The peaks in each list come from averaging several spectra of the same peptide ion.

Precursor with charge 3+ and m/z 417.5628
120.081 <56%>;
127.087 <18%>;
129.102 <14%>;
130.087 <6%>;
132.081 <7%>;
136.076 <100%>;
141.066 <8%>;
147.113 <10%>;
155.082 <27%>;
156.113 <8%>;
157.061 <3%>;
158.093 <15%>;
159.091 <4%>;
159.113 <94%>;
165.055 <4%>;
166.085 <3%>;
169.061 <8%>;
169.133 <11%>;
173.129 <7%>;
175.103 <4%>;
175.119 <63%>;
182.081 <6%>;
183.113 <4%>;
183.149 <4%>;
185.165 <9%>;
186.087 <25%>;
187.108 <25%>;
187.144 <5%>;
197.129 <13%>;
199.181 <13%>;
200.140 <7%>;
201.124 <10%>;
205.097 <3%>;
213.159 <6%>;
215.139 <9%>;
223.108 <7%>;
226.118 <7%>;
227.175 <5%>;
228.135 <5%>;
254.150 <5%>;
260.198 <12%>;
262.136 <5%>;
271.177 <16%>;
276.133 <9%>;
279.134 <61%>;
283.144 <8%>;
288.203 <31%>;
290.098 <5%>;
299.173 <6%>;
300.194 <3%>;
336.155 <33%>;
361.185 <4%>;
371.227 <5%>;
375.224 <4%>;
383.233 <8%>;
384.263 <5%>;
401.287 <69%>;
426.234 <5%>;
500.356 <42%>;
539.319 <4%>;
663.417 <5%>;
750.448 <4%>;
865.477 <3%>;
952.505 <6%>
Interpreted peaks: y1 +R (175.119) | y2 +L (288.203) | y3 +L (401.287) | y4 +V (500.356) | y5 +Y (663.417) | y6 +S (750.448) | y7 +D (865.477) | y8 +S (952.505) | b2 +AN (186.087) | b3 +I (299.173) | y3-NH3 (384.263) | b2-NH3 (169.061) | a2 (158.093) | a3 (271.177) | int(IS-CO) (173.129) | int(IS-H2O) (183.113) | int(VL-CO) (185.165) | int(LL-CO) (199.181) | int(NI-CO) (200.140) | int(IS) (201.124) | int(VL) (213.159) | int(LL) (227.175) | int(NI) (228.135) | int(SDS) (290.098) | Imm-Y (136.076)
ID: ANISDSYVLLR, 99%
Explained intensity: 47% | Bonds covered: 9 of 10 | Species: Escherichia coli | Stretches of unproven order: A1-N2

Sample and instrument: Derived from Escherichia coli. Fragmentation was done with HCD.